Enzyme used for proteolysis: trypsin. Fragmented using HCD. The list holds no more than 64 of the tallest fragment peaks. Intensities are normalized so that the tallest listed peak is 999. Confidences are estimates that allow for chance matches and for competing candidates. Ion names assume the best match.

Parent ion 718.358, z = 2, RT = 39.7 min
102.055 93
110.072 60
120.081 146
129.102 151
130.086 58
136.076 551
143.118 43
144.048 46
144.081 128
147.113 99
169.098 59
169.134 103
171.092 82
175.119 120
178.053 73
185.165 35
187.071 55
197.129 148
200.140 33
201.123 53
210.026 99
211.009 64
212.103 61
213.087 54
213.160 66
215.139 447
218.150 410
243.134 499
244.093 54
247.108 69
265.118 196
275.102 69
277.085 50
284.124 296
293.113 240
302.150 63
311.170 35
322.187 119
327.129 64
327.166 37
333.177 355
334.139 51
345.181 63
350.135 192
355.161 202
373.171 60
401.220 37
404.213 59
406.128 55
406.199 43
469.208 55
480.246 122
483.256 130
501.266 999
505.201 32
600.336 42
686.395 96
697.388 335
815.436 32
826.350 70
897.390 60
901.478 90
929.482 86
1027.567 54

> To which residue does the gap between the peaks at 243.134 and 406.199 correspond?
The match is tyrosine (Y): gap 163.065, residue mass 163.063.

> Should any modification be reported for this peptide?
Yes. Reportable: deamidation on N11.

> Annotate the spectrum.
y1 +K (147.113); y2 +A (218.150); y3 +N(deam) (333.177); y4 +A (404.213); y5 +P (501.266); y6 +V (600.336); y7 +P (697.388); y9 +GF (901.478); b2 +LE (243.134); b3 +Y (406.199); y1-H2O (129.102); y1-NH3 (130.086); y2-H2O (200.140); y2-NH3 (201.123); a2 (215.139); internal PA (169.098); internal PV-CO (169.134); internal EG (187.071); internal PV (197.129); internal EY-CO (265.118); internal EY-H2O (275.102); internal PAN(deam) (284.124); internal EY (293.113); internal GFP (302.150); internal EGF (334.139); internal YEG (350.135); internal PAN(deam)A (355.161); internal GFPV (401.220); internal PVPAN(deam) (480.246); immonium E (102.055); immonium F (120.081); immonium Y (136.076)

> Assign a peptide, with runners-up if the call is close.
LEYEGFPVPAN(deam)AK (almost certain)
Probable co-eluting peptide: M(ox)EEVYLPDNINEGQVQVR [z=3] - y1 (175.119); b2 (277.085); b3 (406.128); y6 (686.395); y7 (815.436); y8 (929.482)